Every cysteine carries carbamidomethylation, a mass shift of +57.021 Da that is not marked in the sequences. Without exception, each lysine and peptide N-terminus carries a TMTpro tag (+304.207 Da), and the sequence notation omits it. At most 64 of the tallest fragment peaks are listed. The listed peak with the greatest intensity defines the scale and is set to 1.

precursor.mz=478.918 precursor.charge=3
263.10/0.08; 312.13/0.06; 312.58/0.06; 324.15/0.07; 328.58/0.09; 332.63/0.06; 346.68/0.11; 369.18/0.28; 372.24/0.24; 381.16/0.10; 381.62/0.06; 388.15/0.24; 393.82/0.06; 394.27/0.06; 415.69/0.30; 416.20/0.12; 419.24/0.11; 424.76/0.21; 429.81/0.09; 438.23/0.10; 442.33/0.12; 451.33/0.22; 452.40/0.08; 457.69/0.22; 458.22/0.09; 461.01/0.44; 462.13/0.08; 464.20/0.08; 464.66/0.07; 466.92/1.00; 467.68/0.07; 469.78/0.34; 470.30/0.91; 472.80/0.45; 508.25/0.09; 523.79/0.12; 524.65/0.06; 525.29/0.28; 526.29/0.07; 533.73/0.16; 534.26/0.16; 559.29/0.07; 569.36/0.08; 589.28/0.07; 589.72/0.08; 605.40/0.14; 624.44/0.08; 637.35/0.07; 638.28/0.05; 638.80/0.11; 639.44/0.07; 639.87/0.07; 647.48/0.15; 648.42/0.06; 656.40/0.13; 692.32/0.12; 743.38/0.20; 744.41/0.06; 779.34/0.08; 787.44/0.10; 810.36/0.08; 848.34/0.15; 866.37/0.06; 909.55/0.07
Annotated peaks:
ion	m/z
y2 +HR	312.13
y3 +G	369.18
y4 +T	470.30
y5 +V	569.36
y6 +S	656.40
y6(2+)	328.58
y7 +S	743.38
y7(2+)	372.24
y8(2+) +S	415.69
b1 +N	419.24
b2 +W	605.40
b3 +S	692.32
b4 +S	779.34
b5 +S	866.37
b7(2+) +VT	533.73
b5-H2O(2+)	424.76
parent-H2O(3+)	472.80
y7 isotope	744.41
Proposed sequence: NWSSSVTGHR
Match probability: 99%
Calculated monoisotopic mass: 1433.7336 Da | Intensity explained: 38% | Bond coverage: 8 of 9 | Protein match: Putative regulatory protein (KY5_1674c, A0A291Q521)

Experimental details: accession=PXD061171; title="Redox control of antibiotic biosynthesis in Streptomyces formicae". The sample analysed here came from Streptomyces formicae. Recorded for this sample: material: whole-cell biomass; medium: SFM agar; time: 5 days growth. Digestion of the proteins employed trypsin. These are CID spectra acquired on Orbitrap Eclipse. MS2 resolution: low (0.5 m/z tolerance).